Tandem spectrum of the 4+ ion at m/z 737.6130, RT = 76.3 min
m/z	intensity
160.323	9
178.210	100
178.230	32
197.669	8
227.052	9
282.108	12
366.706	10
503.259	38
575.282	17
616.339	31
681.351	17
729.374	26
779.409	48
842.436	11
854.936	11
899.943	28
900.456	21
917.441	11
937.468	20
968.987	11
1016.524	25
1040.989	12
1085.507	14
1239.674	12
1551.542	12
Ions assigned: y4 (503.259) | y5 +L (616.339) | y6 +Y (779.409) | y8 +SA (937.468) | y10^2 +PD (575.282) | b9 (1239.674) | b13^2 (842.436) | b14^2 +D (899.943) | b17-NH3^2 (1040.989)
Leading candidate: RLQEK[GG]ELDLSELDDPDSAYLQEAR, 90%
Molecular formula: C124H199N35O48 | Theoretical neutral mass: 2946.4207 Da | Intensity explained: 40% | Protein match: Death domain-associated protein 6 (DAXX, Q9UER7) | Position in protein: 204-227 | Organism: Homo sapiens | Precursor neutral mass: 2946.423 Da | Residues the ladder does not order: R1-L9, S10-D13, P15-D16, S17-A18, Q21-R24

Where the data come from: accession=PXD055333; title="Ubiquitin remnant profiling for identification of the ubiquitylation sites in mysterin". Organism: Homo sapiens. Enzyme used for proteolysis: trypsin. The instrument was Orbitrap Fusion Lumos, and the fragmentation method was HCD.